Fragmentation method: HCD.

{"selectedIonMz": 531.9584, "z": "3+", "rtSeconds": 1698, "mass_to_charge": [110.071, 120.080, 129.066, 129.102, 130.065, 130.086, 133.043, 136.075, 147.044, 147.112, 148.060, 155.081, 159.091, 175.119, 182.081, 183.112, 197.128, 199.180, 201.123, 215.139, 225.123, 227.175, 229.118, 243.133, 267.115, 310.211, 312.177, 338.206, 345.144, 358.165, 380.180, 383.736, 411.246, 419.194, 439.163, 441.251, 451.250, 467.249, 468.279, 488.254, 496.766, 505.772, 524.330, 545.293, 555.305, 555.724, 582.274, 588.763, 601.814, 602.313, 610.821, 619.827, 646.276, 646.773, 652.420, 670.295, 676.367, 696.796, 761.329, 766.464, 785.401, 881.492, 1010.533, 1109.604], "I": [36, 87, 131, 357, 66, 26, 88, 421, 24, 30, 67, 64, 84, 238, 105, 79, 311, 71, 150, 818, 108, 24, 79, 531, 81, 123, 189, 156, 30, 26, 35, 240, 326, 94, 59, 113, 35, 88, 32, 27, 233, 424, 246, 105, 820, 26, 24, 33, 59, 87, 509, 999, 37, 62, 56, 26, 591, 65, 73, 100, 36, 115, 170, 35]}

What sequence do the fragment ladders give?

Precursor record: m/z 531.9584 | charge 3+ | neutral mass 1592.853 Da.

y series, C-terminal end first, starting from the mass of water plus a proton (19.018):
y1 175.119: +156.101 = R
y2 312.177: +137.058 = H
y3 411.246: +99.069 = V
y4 524.330: +113.084 = L/I
y5 652.420: +128.090 = K
y6 766.464: +114.044 = N
y7 881.492: +115.028 = D
y8 1010.533: +129.041 = E
y9 1109.604: +99.071 = V
Between the last y ion and the whole peptide (MH+): 484.26 = unidentified residues

From these steps alone: [484.26 Da]VEDNKLVHR. L = Leu or Ile.

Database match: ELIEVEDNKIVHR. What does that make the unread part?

- ELIE: calculated 484.253, observed 484.26
Calculated mass 1592.852 Da; observed 1592.853 Da.

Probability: 99%
What each peak is:
  110.07 imm(H)
  175.12 y1
  199.18 internal LI-CO
  201.12 internal EV-CO
  215.14 a2
  225.12 b2-H2O
  227.18 internal LI
  229.12 internal EV
  243.13 b2
  312.18 y2
  338.21 b3-H2O
  383.74 y6²⁺
  411.25 y3
  441.25 y7²⁺
  451.25 y11³⁺
  467.25 b4-H2O
  496.77 y8-H2O²⁺
  505.77 y8²⁺
  524.33 y4
  555.31 y9²⁺
  610.82 y10-H2O²⁺
  619.83 y10²⁺
  652.42 y5
  676.37 y11²⁺
  766.46 y6
  881.49 y7
  1010.53 y8
  1109.60 y9